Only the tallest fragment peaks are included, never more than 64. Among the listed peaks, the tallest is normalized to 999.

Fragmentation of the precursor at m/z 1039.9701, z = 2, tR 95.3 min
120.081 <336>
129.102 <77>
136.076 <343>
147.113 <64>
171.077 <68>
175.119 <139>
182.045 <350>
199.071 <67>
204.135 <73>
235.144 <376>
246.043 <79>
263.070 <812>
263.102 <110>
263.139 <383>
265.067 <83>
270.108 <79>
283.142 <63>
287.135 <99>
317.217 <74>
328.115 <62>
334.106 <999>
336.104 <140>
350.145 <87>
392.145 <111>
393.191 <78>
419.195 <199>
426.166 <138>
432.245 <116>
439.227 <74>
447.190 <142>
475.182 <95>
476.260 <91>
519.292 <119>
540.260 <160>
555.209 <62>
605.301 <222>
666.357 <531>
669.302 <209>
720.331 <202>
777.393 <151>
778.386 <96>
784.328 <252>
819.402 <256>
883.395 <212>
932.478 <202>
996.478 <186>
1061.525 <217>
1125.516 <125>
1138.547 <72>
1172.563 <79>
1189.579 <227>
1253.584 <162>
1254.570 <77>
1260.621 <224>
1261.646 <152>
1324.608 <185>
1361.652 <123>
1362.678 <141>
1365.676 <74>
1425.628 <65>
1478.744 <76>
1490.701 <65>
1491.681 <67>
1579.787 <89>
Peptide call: VYFDETAQEIVDEFAM[Oxidation]R [near certain]
Mods: oxidation on M16
Chemical formula: C92H135N21O32S
Precursor error: -2.2 ppm
Source protein: Protein unc-13 homolog B (UNC13B, O14795)
Species: Homo sapiens
Precursor neutral mass: 2077.926 Da
Residues the ladder does not order: V1-Y2, F3-T6, A15-M16
Peak assignments:
120.081 → imm. F
136.076 → imm. Y
175.119 → y1
235.144 → a2
263.139 → b2
392.145 → internal FDE
393.191 → y3
426.166 → internal YFD
476.260 → y4-CH4SO
540.260 → y4
555.209 → internal YFDE
605.301 → y5-CH4SO
669.302 → y5
720.331 → y6-CH4SO
784.328 → y6
819.402 → y7-CH4SO
883.395 → y7
932.478 → y8-CH4SO
996.478 → y8
1061.525 → y9-CH4SO
1125.516 → y9
1189.579 → y10-CH4SO
1253.584 → y10
1260.621 → y11-CH4SO
1324.608 → y11
1490.701 → y13-CH4SO

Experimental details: Source species: Homo sapiens. The sample: strain: VCaP; material: prostate cancer cell line. The digesting enzyme was trypsin. Fragmentation by HCD; spectra measured on Q Exactive Plus.